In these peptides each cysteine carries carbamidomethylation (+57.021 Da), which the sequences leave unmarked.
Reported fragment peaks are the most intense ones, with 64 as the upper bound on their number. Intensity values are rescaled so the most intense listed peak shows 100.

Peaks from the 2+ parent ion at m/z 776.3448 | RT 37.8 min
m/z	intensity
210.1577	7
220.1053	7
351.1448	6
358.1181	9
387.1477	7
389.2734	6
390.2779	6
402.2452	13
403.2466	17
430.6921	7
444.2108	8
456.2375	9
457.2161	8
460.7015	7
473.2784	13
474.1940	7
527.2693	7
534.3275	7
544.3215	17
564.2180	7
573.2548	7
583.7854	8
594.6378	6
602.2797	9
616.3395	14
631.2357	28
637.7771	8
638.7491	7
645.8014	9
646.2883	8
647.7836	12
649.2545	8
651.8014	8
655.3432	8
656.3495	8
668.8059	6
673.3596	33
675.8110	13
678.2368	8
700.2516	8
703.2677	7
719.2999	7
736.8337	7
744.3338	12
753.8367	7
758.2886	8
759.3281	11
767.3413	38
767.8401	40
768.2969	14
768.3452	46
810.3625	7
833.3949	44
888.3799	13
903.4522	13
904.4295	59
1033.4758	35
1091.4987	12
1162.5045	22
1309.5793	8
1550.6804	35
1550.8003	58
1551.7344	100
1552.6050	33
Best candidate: QNFEEACEAAINR (near certain)
PTMs: only the fixed ones
Chemical formula: C63H98N20O24S
Calculated mass: 1550.6784 Da
Intensity explained: 42%
Backbone bonds with an ion: 9 of 12
Observed mass: 1550.675 Da
Residues the ladder does not order: Q1-N2, I11-R13
Assigned peaks:
- y(3), 402.2452
- y(8)-NH3²⁺, 444.2108
- y(4), 473.2784
- y(5), 544.3215
- y(10)-NH3²⁺, 573.2548
- b(5)-NH3, 631.2357
- y(11)-H2O²⁺, 646.2883
- y(6)-H2O, 655.3432
- y(6), 673.3596
- b(6), 719.2999
- precursor-H2O²⁺, 767.3413
- precursor-NH3²⁺, 767.8401
- precursor-NH3²⁺ M+1, 768.3452
- y(7), 833.3949
- y(8), 904.4295
- y(9), 1033.4758
- y(10), 1162.5045
- y(11), 1309.5793

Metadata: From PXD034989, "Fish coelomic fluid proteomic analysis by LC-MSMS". Digestion protease: trypsin. Instrument for these spectra: timsTOF Pro.